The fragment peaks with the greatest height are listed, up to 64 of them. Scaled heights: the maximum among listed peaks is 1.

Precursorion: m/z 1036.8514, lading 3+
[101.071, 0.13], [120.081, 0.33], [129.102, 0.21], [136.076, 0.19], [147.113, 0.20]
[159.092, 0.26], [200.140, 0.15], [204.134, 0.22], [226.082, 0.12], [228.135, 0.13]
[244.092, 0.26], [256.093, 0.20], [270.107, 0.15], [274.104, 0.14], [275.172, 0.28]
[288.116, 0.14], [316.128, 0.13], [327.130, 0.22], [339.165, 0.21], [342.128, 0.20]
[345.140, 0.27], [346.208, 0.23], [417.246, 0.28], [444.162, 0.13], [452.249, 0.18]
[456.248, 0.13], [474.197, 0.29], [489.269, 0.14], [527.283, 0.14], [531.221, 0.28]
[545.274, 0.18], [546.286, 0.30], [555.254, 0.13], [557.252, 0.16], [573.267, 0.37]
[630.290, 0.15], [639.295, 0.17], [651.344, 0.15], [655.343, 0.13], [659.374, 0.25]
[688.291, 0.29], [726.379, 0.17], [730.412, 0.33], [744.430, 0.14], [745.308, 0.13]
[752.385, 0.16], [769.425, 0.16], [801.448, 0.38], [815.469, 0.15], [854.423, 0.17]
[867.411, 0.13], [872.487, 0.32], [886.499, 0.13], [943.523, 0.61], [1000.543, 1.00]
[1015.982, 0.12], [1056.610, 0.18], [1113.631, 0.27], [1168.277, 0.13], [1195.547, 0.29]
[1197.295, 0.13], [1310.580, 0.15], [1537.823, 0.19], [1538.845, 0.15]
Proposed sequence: no reliable match
Precursor neutral mass: 3107.532 Da

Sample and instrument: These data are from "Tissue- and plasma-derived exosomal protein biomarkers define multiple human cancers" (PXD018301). Species listed for the study: Homo sapiens and Mus musculus. Conditions of this sample: strain: 4T1 (breast cancer cell line); material: exosomes from cell culture supernatant; extract: sequential ultracentrifugation, tryptic digest. Proteins were subjected to digestion with trypsin. Fragmentation was carried out by HCD.